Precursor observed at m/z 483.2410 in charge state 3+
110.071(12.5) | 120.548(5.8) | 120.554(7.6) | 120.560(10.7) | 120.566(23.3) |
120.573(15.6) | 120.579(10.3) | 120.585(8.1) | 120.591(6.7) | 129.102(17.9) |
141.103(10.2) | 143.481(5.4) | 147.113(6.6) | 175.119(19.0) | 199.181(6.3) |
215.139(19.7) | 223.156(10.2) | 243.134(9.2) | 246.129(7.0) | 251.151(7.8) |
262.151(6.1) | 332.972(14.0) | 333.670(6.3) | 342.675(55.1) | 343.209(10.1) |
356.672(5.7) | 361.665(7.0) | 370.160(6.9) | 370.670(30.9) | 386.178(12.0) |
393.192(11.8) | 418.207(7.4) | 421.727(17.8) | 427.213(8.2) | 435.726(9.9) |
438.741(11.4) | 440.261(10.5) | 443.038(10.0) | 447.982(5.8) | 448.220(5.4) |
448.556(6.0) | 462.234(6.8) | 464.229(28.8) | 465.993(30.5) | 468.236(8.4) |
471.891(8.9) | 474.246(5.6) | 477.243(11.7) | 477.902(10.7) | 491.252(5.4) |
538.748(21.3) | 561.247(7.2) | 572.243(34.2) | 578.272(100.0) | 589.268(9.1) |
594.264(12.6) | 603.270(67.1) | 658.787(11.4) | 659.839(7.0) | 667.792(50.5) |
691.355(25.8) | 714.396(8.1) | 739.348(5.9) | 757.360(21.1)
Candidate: RNDADK(cam)INAMSR
Posterior probability: 0.90
Modified residues: carbamidomethylation on K6
Molecular formula: C56H98N22O21S
Calculated mass: 1446.6998 Da
Precursor mass error: +1.0 ppm
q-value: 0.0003
Organism: Caenorhabditis elegans
Precursor neutral mass: 1446.701 Da
Peak identities: 175.119 = y1; 262.151 = y2; 370.670 = b6-NH3^2; 386.178 = b3; 393.192 = y3; 427.213 = b7-NH3^2; 435.726 = b7^2; 438.741 = y7^2; 464.229 = y4; 561.247 = y5-NH3; 572.243 = b5; 578.272 = y5; 691.355 = y6; 739.348 = b6-H2O; 757.360 = b6

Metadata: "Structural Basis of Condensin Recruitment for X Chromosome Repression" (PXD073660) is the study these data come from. This sample is of Caenorhabditis elegans origin. Sample conditions: treatment: BS3 cross-linking; dose: 0.5 mM BS3; extract: in-gel trypsin digest of cross-linked bands. The enzyme used for digestion was trypsin. The peptides were measured on Orbitrap Ascend.